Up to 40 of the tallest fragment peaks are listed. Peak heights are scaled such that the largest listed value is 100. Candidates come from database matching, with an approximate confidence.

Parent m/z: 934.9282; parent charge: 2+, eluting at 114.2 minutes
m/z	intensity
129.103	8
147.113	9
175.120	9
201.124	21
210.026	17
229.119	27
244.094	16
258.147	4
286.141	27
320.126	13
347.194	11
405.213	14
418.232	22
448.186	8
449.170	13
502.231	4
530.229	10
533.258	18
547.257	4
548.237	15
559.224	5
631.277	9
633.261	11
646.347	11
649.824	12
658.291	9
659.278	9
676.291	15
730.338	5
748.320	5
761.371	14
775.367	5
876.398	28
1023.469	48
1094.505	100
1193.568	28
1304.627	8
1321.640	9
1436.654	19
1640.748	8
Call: VEGFDQVAFDDIDAAEK, confident
Elemental formula: C82H121N19O31 | Mass error: -3.1 ppm | Cleavages seen: 14 of 16 | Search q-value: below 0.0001 | Order taken from the database: V1-E2, A15-E16
Peak assignments:
m/z 147.113: y(1)
m/z 347.194: y(3)
m/z 418.232: y(4)
m/z 533.258: y(5)
m/z 646.347: y(6)
m/z 761.371: y(7)
m/z 876.398: y(8)
m/z 1023.469: y(9)
m/z 1094.505: y(10)
m/z 1193.568: y(11)
m/z 1321.640: y(12)
m/z 1436.654: y(13)
m/z 1640.748: y(15)
m/z 229.119: b(2)
m/z 286.141: b(3)
m/z 548.237: b(5)
m/z 676.291: b(6)
m/z 775.367: b(7)
m/z 129.103: y(1)-H2O
m/z 530.229: b(5)-H2O
m/z 658.291: b(6)-H2O
m/z 659.278: b(6)-NH3
m/z 201.124: a(2)
m/z 258.147: a(3)
m/z 244.094: internal-DQ
m/z 320.126: internal-GFD
m/z 448.186: internal-GFDQ
m/z 449.170: internal-EGFD

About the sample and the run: Proteolysis was carried out with trypsin. Run on Q Exactive.